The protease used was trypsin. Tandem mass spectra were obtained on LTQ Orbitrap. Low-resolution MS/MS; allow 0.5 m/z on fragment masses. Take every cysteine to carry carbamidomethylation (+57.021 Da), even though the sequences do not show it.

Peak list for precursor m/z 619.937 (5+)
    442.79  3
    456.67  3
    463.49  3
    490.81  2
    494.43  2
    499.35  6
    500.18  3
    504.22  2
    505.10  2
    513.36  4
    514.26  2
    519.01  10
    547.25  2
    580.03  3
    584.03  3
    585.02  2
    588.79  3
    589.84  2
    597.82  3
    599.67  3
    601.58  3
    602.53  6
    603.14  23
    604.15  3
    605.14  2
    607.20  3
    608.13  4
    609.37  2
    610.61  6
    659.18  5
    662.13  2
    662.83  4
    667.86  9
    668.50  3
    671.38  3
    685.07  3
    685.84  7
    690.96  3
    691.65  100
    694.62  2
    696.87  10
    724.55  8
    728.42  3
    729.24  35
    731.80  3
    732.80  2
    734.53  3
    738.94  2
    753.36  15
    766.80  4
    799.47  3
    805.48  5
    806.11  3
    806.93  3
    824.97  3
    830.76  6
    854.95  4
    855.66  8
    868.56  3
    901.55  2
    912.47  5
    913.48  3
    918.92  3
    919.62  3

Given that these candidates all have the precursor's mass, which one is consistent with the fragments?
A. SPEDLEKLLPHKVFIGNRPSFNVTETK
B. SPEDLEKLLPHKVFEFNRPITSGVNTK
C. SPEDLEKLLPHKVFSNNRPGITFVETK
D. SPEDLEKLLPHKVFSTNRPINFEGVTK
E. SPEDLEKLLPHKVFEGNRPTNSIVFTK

E, that is, SPEDLEKLLPHKVFEGNRPTNSIVFTK.

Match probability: 0.99
Peaks accounted for:
667.86	y12++
671.38	b6
799.47	b7
912.47	b8
913.48	b8 isotope